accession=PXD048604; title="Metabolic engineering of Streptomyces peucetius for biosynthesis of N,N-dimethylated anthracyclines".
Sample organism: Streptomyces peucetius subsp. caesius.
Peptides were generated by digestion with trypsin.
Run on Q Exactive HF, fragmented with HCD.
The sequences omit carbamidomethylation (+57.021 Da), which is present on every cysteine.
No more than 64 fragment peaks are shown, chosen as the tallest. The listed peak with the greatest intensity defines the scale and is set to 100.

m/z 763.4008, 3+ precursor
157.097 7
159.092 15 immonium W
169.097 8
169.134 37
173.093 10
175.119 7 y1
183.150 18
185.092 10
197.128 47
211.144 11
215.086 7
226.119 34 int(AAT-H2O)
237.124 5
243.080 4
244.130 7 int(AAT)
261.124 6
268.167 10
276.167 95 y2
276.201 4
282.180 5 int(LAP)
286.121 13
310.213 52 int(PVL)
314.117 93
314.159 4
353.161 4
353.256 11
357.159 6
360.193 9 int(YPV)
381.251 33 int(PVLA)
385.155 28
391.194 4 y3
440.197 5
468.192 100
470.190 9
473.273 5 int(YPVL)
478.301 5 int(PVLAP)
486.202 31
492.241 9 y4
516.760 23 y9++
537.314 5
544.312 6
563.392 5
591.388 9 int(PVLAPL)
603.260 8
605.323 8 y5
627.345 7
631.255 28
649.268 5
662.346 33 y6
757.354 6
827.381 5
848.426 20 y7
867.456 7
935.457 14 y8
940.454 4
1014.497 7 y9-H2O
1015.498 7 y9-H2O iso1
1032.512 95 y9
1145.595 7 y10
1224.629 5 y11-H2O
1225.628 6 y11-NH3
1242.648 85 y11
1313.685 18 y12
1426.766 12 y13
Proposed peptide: CVAATYPVLAPLPSWGLTDTR
Probability: 0.99
Not ruled out: none found
PTMs: only the fixed ones
Mass error: +5.9 ppm
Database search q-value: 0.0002
Order not shown by the fragments: C1-V8